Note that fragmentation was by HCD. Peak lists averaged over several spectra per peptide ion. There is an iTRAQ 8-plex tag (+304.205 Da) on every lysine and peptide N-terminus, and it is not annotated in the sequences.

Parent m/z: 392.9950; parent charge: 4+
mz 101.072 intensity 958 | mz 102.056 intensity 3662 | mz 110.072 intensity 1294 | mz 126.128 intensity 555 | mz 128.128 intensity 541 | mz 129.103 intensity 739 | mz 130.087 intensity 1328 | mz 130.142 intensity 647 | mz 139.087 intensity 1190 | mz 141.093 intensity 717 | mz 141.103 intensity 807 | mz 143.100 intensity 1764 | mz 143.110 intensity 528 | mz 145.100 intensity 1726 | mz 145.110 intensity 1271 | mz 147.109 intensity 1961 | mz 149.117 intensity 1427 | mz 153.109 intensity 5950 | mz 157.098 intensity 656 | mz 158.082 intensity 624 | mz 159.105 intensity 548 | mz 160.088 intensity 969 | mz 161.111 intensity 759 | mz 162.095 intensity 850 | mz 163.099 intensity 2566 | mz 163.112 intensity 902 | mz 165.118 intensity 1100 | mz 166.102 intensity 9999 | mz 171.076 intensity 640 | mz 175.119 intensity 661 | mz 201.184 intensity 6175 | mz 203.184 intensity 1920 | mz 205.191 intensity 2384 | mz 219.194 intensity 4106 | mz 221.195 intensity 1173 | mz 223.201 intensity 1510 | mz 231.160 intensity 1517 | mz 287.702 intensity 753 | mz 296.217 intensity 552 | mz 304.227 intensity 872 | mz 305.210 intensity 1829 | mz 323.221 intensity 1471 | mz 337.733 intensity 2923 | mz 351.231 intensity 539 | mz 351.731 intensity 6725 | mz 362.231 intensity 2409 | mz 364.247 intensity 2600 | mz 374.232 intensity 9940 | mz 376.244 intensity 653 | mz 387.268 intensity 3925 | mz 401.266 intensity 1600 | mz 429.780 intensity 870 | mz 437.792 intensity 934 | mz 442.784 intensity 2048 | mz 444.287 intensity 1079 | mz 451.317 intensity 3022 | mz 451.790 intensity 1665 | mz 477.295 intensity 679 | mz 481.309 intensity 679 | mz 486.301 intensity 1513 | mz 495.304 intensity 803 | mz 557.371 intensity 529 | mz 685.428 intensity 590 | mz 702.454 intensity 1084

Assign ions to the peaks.
- y1 +K, 451.317
- b1(2+) +R, 231.160
- b2(2+) +L, 287.702
- b3 +Q, 702.454
- b3(2+), 351.731
- b4(2+) +V, 401.266
- b5(2+) +T, 451.790
- b6(2+) +S, 495.304
- b2-17, 557.371
- b3-17, 685.428
- b5-18(2+), 442.784
- b6-18(2+), 486.301
- imm Q, 101.072
- imm E, 102.056
- whole tag, 305.210

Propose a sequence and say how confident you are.
RLQVTSEK (near certain, 99%)

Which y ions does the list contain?
y1.

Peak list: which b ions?
b1, b2, b3, b4, b5 and b6.